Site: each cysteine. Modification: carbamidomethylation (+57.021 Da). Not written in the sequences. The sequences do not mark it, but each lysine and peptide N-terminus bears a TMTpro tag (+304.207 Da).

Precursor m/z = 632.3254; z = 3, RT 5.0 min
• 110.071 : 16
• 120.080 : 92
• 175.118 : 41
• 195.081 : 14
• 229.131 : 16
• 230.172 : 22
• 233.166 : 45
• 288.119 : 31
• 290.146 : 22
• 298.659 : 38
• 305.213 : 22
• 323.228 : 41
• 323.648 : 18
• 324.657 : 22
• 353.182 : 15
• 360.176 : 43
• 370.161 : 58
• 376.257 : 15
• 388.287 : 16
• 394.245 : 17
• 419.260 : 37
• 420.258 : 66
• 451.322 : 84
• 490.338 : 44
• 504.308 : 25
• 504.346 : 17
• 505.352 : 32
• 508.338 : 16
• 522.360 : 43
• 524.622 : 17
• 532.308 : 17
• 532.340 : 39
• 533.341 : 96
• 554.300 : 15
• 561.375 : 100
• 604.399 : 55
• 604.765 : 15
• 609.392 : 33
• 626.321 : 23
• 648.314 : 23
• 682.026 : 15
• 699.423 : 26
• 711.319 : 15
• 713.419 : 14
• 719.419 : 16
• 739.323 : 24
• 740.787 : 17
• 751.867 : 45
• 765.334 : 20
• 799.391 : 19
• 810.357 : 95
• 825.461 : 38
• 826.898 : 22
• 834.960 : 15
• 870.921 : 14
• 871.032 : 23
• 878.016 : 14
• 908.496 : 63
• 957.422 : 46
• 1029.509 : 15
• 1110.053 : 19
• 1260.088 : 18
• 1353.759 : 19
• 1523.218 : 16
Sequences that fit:
#1 CNCAFLESSAK: 0.98
Monoisotopic mass: 1893.9574 Da
Precursor error: -1.6 ppm
Matched intensity: 25%
Backbone bonds with an ion: 7 of 10
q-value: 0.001
Protein: Ras-related protein Rap-1A (RAP1A, P62834)
Protein's organism: Homo sapiens
Cleavage: one end was not made by the enzyme
Stretches of unproven order: C1-C3, E7-S8
Fragment annotation: {"120.080": "Imm-F", "305.213": "cleaved tag", "451.322": "y1", "504.346": "y2-H2O", "522.360": "y2", "609.392": "y3", "626.321": "precursor-H2O+++", "739.323": "b3", "810.357": "b4", "825.461": "y5", "957.422": "b5"}

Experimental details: The sample is from Homo sapiens. Experimental condition: run type: fraction series; material: spinal cord tissue; extract: high-pH reversed-phase peptide fraction; fraction: 86. Protein cleavage by trypsin. MS2 spectra: HCD, acquired on Orbitrap Astral.